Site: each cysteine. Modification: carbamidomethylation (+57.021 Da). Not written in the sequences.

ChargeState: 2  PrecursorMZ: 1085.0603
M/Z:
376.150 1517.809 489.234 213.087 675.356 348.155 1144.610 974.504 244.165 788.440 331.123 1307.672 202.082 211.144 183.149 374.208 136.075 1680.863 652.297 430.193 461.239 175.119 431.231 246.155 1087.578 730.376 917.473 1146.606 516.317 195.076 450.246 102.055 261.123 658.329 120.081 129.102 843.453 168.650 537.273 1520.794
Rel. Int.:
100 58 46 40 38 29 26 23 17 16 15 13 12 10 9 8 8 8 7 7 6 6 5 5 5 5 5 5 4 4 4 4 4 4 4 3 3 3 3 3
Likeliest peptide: [+27.9949]-SPYLYPLYGLGELPQGFAR
Confidence: probable
Modifications: formylation on the N-terminus; Calculated monoisotopic mass: 2168.0942 Da; Precursor mass error: +5.4 ppm; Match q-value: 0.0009; Measured neutral mass: 2168.106 Da
Peak assignments: 376.150 -> b3; 1517.809 -> y14; 489.234 -> b4; 213.087 -> b2; 675.356 -> y6; 348.155 -> a3; 1144.610 -> y11; 974.504 -> y9; 788.440 -> y7; 1307.672 -> y12; 211.144 -> PL internal; 183.149 -> PL-CO internal; 374.208 -> PYL internal; 136.075 -> immonium Y; 1680.863 -> y15; 652.297 -> b5; 461.239 -> a4; 175.119 -> y1; 431.231 -> PLYG internal; 246.155 -> y2; 1087.578 -> y10; 195.076 -> b2-H2O; 450.246 -> y4; 102.055 -> immonium E; 261.123 -> PY internal; 658.329 -> y6-NH3; 120.081 -> immonium F; 537.273 -> PYLY internal

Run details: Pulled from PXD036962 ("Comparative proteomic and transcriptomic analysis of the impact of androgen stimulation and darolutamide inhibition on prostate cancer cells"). Sample organism: Homo sapiens. Sample details: strain: VCaP; material: prostate cancer cell line. Cleaved with trypsin. Acquisition details: instrument Q Exactive Plus, fragmentation HCD.